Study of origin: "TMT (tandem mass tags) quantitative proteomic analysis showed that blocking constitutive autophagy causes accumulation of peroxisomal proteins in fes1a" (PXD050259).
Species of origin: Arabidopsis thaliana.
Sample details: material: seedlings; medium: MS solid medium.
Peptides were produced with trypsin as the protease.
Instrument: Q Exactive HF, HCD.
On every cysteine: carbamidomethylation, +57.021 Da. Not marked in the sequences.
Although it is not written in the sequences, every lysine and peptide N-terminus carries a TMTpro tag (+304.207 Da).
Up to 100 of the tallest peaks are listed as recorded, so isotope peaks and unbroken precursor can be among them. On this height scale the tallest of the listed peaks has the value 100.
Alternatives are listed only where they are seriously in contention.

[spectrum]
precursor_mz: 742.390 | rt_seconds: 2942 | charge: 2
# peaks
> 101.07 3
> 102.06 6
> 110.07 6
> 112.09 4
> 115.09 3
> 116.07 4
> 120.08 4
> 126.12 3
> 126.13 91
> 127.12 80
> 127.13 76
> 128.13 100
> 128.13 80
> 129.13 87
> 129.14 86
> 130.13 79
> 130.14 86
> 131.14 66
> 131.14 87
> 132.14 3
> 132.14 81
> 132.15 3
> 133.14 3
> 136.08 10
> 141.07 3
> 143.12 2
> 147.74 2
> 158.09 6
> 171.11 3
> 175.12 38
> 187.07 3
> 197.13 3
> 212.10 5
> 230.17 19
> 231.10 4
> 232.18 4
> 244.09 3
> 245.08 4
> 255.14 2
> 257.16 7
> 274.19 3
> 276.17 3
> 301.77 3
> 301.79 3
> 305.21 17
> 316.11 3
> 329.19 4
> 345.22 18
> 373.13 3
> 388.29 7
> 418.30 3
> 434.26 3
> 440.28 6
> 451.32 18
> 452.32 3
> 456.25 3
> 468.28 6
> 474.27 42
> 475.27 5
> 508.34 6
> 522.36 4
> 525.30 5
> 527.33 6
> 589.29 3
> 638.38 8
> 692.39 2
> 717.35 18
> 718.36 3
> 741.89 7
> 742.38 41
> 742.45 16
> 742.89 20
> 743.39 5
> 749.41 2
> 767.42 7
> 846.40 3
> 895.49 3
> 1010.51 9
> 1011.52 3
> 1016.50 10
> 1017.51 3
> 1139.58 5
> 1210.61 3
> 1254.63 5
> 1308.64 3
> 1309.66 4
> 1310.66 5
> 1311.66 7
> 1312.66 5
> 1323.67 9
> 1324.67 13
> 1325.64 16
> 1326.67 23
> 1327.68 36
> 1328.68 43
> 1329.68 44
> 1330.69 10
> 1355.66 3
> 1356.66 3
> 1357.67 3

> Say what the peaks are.
175.12: y1+; 274.19: y2+; 345.22: y3+; 474.27: y4+; 589.29: y5+; 717.35: y7+; 846.40: y8+; 1016.50: y10+; 468.28: b1+; 525.30: b2+; 638.38: b3+; 767.42: b4+; 895.49: b6+; 1010.51: b7+; 1309.66: b10+; 158.09: y1-NH3+; 257.16: y2-NH3+; 456.25: y4-H2O+; 749.41: b4-H2O+; 440.28: a1+; 244.09: int GAD; 316.11: int ADE; 373.13: int EGAD; 102.06: imm(E); 112.09: imm(R-NH3); 136.08: imm(Y); 305.21: tag ion; 126.12: reporter ion; 126.13: reporter ion; 127.12: reporter ion; 127.13: reporter ion; 128.13: reporter ion; 128.13: reporter ion; 129.13: reporter ion; 129.14: reporter ion; 130.13: reporter ion; 130.14: reporter ion; 131.14: reporter ion; 131.14: reporter ion; 132.14: reporter ion; 132.14: reporter ion; 132.15: reporter ion; 133.14: reporter ion; 475.27: y4+ M+1; 718.36: y7+ M+1; 1310.66: b10+ M+1; 1311.66: b10+ M+2; 1312.66: b10+ M+3

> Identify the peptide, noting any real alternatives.
- YGLEGADEAVR, 99%

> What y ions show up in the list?
y1, y2, y3, y4, y5, y7, y8 and y10.